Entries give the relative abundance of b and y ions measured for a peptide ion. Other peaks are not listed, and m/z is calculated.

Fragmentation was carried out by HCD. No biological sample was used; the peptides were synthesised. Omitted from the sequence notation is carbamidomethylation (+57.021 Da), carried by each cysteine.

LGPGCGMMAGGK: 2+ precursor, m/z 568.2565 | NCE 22
147.113	10	y1
171.113	30	b2
261.156	30	y3
325.187	10	b4
332.193	20	y4
463.233	20	y5
483.204	999	y10^2
485.218	30	b5
511.714	260	y11^2
651.295	60	y7
811.326	30	y8
868.347	40	y9
875.357	10	b9
965.400	40	y10
1022.422	20	y11

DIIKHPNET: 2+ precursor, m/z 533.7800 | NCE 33
120.066	162	y1
229.118	861	b2
249.108	37	y2
342.202	187	b3
352.708	25	b6^2
363.151	87	y3
409.730	549	b7^2
419.725	412	y7^2
460.204	912	y4
470.297	50	b4
474.251	475	b8^2
476.267	87	y8^2
597.263	375	y5
607.356	262	b5
704.409	50	b6
725.358	649	y6
818.452	125	b7
838.442	999	y7
947.495	25	b8

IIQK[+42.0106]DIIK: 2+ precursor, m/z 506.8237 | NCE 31
147.113	110	y1
227.175	190	b2
260.197	70	y2
355.234	30	b3
373.281	50	y3
393.740	70	y6^2
450.282	110	y7^2
488.308	110	y4
640.366	120	b5
658.413	330	y5
753.451	30	b6
786.472	999	y6
899.556	320	y7

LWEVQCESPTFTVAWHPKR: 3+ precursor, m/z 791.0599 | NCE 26
175.119	102	y1
300.171	796	b2
400.267	237	y3
429.213	643	b3
528.282	169	b4
537.326	135	y4
656.340	85	b5
670.367	237	y11^2
713.883	254	y12^2
723.405	119	y5
778.404	254	y13^2
794.442	135	y6
858.420	914	y14^2
893.510	17	y7
922.449	813	y15^2
945.413	51	b7
971.983	796	y16^2
994.558	68	y8
1032.446	17	b8
1036.505	999	y17^2
1129.544	17	y18^2
1339.727	68	y11
1426.759	51	y12

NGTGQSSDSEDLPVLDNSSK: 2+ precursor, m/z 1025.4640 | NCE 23
234.145	30	y2
321.177	40	y3
435.220	120	y4
458.199	40	b5
545.231	40	b6
550.247	210	y5
663.331	340	y6
747.290	90	b8
762.399	20	y7
859.452	999	y8
889.408	190	y17^2
939.932	110	y18^2
963.365	40	b10
968.443	130	y19^2
972.536	170	y9
1078.392	120	b11
1087.563	140	y10
1191.476	320	b12
1216.606	80	y11
1387.597	130	b14
1418.665	70	y13
1500.681	70	b15
1505.697	90	y14
1592.729	90	y15

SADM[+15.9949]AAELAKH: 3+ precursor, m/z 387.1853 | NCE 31
156.077	999	y1
159.076	320	b2
234.650	60	y4^2
274.103	100	b3
284.172	150	y2
299.171	20	y5^2
334.690	50	y6^2
355.209	190	y3
370.208	90	y7^2
421.139	90	b4
443.726	100	y8^2
468.293	160	y4
492.176	70	b5
501.240	130	y9^2
536.758	30	y10^2
563.213	20	b6
597.336	170	y5
668.373	190	y6
739.410	200	y7

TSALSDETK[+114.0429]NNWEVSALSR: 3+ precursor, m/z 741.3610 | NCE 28
175.119	240	y1
189.087	240	b2
260.124	480	b3
262.151	120	y2
373.208	160	b4
375.235	150	y3
446.272	160	y4
474.251	50	y8^2
533.304	879	y5
575.267	60	b6
632.373	829	y6
709.363	210	y11^2
731.334	90	b12^2
759.887	160	y12^2
761.415	999	y7
824.408	60	y13^2
881.921	140	y14^2
925.437	539	y15^2
947.495	370	y8
981.979	270	y16^2
1017.498	260	y17^2
1061.537	270	y9
1175.580	210	y10

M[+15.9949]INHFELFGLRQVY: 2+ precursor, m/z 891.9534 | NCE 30
182.081	393	y1
261.127	270	b2
375.170	303	b3
512.229	370	b4
565.309	303	y4
659.297	236	b5
687.853	247	b11^2
704.872	471	y11^2
735.415	539	y6
751.882	348	b12^2
761.894	359	y12^2
788.340	258	b6
801.417	685	b13^2
818.436	135	y13^2
882.483	606	y7
901.424	213	b7
995.567	561	y8
1048.492	180	b8
1124.610	853	y9
1271.678	999	y10
1408.737	449	y11
1522.780	314	y12

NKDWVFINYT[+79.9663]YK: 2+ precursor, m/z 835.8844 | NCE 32
147.113	250	y1
243.145	639	b2
310.176	370	y2
358.172	999	b3
544.251	410	b4
643.320	490	b5
790.388	210	b6
881.380	240	y6
1028.449	619	y7
1127.517	190	y8
1313.597	480	y9
1428.624	210	y10

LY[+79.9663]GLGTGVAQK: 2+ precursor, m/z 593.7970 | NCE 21
147.113	160	y1
275.171	120	y2
346.208	300	y3
357.121	999	b2
414.142	270	b3
445.277	40	y4
502.298	240	y5
527.227	609	b4
537.255	90	y10^2
584.248	100	b5
603.346	180	y6
660.367	889	y7
685.296	50	b6
742.317	20	b7
773.452	120	y8
830.473	989	y9
841.386	110	b8
912.423	60	b9
1040.481	90	b10
1073.503	180	y10

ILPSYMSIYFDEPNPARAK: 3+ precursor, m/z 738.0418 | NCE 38
147.113	70	y1
227.175	180	b2
271.674	60	y5^2
374.251	60	y3
377.222	90	y7^2
445.288	60	y4
542.341	649	y5
572.791	20	y10^2
654.323	40	y11^2
656.384	160	y6
753.437	999	y7
819.901	10	y14^2
882.479	480	y8
997.506	270	y9
1144.575	280	y10
1307.638	350	y11
1420.722	60	y12
1507.754	100	y13
1638.794	10	y14

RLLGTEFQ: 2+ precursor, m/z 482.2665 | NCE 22
147.076	999	y1
270.192	60	b2
294.145	529	y2
335.698	20	b6^2
383.277	130	b3
409.232	60	b7^2
423.187	40	y3
440.298	30	b4
541.346	130	b5
581.257	40	y5
670.388	829	b6
694.341	30	y6
817.457	869	b7

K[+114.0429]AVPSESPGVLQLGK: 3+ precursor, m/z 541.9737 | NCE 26
147.113	20	y1
204.134	40	y2
314.182	10	b2
317.218	30	y3
363.693	30	b6^2
406.255	999	y8^2
407.209	60	b7^2
413.251	200	b3
445.277	40	y4
449.771	160	y9^2
484.246	30	b9^2
510.303	20	b4
533.780	10	b10^2
558.361	140	y5
597.336	70	b5
606.335	50	y12^2
657.429	50	y6
714.451	220	y7
726.378	330	b6
811.504	470	y8
813.410	360	b7
898.536	70	y9
967.484	40	b9
1066.553	20	b10

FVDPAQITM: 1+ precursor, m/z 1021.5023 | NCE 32
150.058	60	y1
247.144	240	b2
251.106	400	y2
362.171	849	b3
459.224	260	b4
492.249	80	y4
530.261	460	b5
658.320	999	b6
660.339	460	y6
771.404	430	b7
775.365	50	y7
872.451	60	b8